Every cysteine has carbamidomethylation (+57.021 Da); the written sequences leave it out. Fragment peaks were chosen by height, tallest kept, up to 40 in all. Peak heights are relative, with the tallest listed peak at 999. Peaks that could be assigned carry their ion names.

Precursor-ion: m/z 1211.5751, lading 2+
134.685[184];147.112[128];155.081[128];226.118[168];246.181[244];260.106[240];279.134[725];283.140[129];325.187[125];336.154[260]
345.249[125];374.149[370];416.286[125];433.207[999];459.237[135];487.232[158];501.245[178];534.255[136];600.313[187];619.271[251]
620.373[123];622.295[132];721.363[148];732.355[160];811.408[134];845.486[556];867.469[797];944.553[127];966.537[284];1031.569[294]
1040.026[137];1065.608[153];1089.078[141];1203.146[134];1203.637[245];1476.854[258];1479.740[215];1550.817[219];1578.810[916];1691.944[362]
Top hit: not identified
Observed mass: 2421.136 Da

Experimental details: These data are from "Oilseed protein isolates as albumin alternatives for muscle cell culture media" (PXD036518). Experimental condition: organism: Brassica napus; material: rapeseed protein isolate; extract: alkaline extraction, acid precipitation, soluble at pH 7.2, ultrafiltration 3 kDa. Proteolysis: trypsin. These are HCD spectra acquired on Orbitrap Exploris 480.